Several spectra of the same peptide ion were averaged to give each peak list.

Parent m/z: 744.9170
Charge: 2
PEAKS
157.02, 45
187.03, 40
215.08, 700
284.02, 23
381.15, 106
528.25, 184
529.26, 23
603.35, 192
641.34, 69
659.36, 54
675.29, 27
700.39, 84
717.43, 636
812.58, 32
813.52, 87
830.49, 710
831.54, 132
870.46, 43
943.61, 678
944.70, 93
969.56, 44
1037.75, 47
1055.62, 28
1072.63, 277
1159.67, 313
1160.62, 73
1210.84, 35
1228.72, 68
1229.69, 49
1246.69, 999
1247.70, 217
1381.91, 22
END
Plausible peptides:
- EISSELLNTILTR | 99%
Mods: none
Calculated monoisotopic mass: 1487.8195 Da
Explained intensity: 93%
Source protein: PTS system N-acetylmuramic acid-specific EIIBC component (murP, P77272)
Assignments:
y1-H2O: 157.02
a2: 215.08
b5-H2O: 528.25
y5: 603.35
b6-H2O: 641.34
b6: 659.36
y6-NH3: 700.39
y6: 717.43
y7-H2O: 812.58
y7-NH3: 813.52
y7: 830.49
y7 13C: 831.54
y8: 943.61
y8 13C: 944.70
b9-H2O: 969.56
y9-NH3: 1055.62
y9: 1072.63
y10: 1159.67
y10 13C: 1160.62
y11-H2O: 1228.72
y11: 1246.69
y11 13C: 1247.70

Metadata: Species: Escherichia coli. Note that fragmentation was by HCD. Fragment m/z values are accurate only to about 0.5.